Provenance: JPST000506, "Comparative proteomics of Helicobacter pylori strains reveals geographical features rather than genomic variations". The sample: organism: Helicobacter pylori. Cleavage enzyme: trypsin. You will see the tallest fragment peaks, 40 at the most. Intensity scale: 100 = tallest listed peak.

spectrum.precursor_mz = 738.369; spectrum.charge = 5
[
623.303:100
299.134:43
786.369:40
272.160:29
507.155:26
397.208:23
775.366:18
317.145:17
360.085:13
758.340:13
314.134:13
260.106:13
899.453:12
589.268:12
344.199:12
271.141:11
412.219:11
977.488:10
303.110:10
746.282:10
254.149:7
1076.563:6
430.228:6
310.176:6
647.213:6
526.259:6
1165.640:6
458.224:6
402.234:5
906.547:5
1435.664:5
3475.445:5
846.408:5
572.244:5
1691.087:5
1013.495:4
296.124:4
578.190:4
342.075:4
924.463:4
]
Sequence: SASALMVVC[Carbamidomethyl]PLRPSELLPHGHYMQNLYPESYK
Estimated probability: 0.90
Not ruled out: n/a
Modified residues: carbamidomethylation on C9; Elemental formula: C165H255N43O47S3; Monoisotopic mass: 3686.8048 Da; Explained intensity: 65%; Measured neutral mass: 3686.809 Da; Order taken from the database: S1-A4, M6-H21, Y22-Q24, P28-E29, Y31-K32
Ions assigned:
int(SAL-H2O)	254.149
int(VC[Carbamidomethyl])	260.106
int(SAL)	272.160
int(PSE-H2O)	296.124
b4-H2O	299.134
y2	310.176
int(PSE)	314.134
b4	317.145
int(LMV)	344.199
y3	397.208
a5	402.234
b5-H2O	412.219
b5	430.228
y5	623.303
y6	786.369
y7	899.453
y8	1013.495
y11	1435.664